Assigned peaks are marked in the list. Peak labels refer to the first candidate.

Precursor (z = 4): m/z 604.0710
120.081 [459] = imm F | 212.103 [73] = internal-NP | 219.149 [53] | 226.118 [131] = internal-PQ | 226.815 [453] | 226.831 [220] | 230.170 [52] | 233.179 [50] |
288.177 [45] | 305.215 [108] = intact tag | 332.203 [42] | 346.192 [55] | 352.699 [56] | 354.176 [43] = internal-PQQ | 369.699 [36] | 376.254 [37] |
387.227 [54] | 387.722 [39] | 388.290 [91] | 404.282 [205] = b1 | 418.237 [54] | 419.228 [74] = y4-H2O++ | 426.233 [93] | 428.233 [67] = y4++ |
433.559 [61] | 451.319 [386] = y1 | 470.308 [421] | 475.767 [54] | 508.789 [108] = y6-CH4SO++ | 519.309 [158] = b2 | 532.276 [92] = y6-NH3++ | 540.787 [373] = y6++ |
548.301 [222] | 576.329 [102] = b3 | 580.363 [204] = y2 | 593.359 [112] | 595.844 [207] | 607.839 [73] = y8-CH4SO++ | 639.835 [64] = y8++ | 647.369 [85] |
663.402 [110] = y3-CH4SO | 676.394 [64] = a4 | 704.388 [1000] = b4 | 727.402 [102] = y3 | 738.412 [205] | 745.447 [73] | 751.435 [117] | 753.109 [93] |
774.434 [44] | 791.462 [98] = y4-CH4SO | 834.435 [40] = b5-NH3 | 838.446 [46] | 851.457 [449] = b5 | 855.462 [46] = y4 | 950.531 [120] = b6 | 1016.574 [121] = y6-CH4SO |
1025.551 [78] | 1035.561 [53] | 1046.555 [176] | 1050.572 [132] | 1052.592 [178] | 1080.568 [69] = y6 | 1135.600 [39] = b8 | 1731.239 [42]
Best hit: [TMTpro]-VDGQFVANPTPQQM[Oxidation]EK[TMTpro]
ID confidence: high
Precursor error: -2.3 ppm
Matched intensity: 57%
Cleavages seen: 12 of 15
From protein: Polyribonucleotide nucleotidyltransferase (pnp, Q6MMS2)
Position in protein: 154-169

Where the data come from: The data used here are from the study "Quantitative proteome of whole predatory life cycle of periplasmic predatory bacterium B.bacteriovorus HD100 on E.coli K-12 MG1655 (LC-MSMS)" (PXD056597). Sample organism: Bdellovibrio bacteriovorus HD100. Sample details: strain: HD100 and K-12 MG1655; material: cell pellet; genotype: wild type; medium: Ca/HEPES buffer. Proteolysis was carried out with trypsin. The spectra were recorded on Orbitrap Fusion Lumos.